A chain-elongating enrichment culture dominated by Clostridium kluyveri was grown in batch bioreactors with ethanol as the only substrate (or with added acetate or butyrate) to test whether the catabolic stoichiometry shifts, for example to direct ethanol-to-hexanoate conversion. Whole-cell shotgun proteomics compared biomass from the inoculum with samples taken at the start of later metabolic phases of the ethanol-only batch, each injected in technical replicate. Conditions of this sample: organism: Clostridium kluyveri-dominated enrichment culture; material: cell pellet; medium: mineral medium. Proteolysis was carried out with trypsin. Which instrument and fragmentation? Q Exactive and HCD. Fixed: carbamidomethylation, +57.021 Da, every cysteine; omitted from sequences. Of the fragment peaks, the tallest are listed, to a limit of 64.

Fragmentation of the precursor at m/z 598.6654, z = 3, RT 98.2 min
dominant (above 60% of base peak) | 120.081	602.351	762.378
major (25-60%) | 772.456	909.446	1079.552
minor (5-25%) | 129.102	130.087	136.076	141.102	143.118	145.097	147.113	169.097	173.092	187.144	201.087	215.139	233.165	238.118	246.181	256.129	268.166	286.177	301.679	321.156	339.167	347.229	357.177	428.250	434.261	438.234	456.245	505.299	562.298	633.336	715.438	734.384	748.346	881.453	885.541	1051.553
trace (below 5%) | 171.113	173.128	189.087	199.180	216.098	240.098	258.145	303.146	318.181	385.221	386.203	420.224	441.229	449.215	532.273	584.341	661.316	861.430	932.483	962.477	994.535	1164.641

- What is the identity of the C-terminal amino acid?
  Lysine, i.e. K.

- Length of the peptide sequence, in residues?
  Peptide length = 16 residues.

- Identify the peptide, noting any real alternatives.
  YREIAEFLGLPASTVK - confident, 99%

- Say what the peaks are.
  immonium F at 120.081; y(1)-H2O at 129.102; y(1)-NH3 at 130.087; immonium Y at 136.076; internal PA-CO at 141.102; internal LG-CO at 143.118; y(1) at 147.113; internal PA at 169.097; internal LG at 171.113; internal AE-CO at 173.092; internal ST at 189.087; internal AE at 201.087; internal PAS-H2O at 238.118; y(2) at 246.181; internal PAS at 256.129; internal GLP at 268.166; y(6) 2+ at 301.679; b(2)-NH3 at 303.146; internal FLG at 318.181; y(3) at 347.229; internal PAST at 357.177; y(4) at 434.261; b(3) at 449.215; internal PASTV at 456.245; y(5) at 505.299; b(4) at 562.298; y(6)-H2O at 584.341; y(6) at 602.351; b(5) at 633.336; y(7) at 715.438; a(6) at 734.384; b(6) at 762.378; y(8) at 772.456; a(7) at 881.453; y(9) at 885.541; b(7) at 909.446; a(9) at 1051.553; b(9) at 1079.552

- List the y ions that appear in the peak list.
  y1, y2, y3, y4, y5, y6, y7, y8 and y9.